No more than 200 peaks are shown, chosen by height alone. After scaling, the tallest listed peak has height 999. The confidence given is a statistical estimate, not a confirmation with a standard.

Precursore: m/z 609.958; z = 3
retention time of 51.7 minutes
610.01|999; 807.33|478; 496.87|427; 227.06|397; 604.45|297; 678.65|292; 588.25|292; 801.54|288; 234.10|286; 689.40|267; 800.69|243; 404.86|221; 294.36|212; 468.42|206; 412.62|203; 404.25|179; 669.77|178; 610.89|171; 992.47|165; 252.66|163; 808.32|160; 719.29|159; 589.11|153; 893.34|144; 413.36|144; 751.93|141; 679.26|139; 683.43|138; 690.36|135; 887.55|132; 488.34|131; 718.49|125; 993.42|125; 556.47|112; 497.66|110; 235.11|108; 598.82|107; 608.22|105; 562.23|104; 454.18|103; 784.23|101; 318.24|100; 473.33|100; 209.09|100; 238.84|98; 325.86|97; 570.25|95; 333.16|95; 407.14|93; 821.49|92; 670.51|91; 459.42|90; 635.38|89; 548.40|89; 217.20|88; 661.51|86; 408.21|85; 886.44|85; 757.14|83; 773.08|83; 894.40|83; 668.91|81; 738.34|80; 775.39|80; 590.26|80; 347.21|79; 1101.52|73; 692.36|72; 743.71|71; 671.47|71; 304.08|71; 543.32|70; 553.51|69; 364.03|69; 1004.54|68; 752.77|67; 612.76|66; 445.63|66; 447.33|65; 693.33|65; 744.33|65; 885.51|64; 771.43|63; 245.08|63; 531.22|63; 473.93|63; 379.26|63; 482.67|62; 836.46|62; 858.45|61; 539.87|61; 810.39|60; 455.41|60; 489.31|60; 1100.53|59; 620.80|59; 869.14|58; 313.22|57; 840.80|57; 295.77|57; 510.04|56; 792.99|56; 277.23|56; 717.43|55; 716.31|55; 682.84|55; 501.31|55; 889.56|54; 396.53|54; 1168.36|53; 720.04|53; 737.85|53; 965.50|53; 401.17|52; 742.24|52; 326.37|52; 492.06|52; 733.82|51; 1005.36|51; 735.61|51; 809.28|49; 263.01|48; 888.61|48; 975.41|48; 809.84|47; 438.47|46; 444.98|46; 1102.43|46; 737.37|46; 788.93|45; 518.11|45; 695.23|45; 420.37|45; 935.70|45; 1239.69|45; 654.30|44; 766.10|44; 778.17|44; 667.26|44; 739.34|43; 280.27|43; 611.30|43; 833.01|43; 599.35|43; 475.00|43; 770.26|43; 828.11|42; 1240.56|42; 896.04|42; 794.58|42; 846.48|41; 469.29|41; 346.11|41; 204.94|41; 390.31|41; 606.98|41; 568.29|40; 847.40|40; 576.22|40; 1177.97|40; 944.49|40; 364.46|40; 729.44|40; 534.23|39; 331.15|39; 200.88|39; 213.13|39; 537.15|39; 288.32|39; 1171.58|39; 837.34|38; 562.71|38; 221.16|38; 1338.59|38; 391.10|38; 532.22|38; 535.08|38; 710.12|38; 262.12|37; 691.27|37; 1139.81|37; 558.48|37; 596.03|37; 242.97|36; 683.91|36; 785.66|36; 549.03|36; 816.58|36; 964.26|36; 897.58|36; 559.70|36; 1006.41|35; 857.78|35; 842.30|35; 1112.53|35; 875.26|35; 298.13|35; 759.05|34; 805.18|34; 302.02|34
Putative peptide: HRLPMGDQGFTDFVAH - 0.99
Modified residues: none | Chemical formula: C81H118N24O23S | Intensity explained: 27% | Bond coverage: 12 of 15 | Observed mass: 1826.852 Da | Termini: one end was not made by the enzyme
Assignments: y2-H2O 209.09; y2 227.06; b4 2+ 252.66; a3 379.26; b7 2+ 404.25; b3 407.14; y8 2+ 447.33; b8 2+ 468.42; b9 2+ 496.87; b10 2+ or y5-H2O 570.25; y5 588.25; b11 2+ 620.80; b5 635.38; b12 2+ 678.65; y6 689.40; y6 isotope 690.36; b6 692.36; b13 2+ 751.93; b14 2+ 801.54; b7 807.33; b7 isotope 808.32; y7 836.46; y7 isotope 837.34; y8 893.34; y8 isotope 894.40; b9 992.47; b9 isotope 993.42; b12-NH3 1338.59

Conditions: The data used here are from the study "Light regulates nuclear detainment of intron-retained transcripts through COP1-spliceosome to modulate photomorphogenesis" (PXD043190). Organism of origin: Arabidopsis thaliana. The sample: genotype: DCS6 overexpression (YFP tag); treatment: immunoprecipitation bait DCS6 (YFP tag). Digest: trypsin. MS/MS on Orbitrap Fusion, fragmentation by HCD. Fragment masses are of low resolution, good to about 0.5 m/z.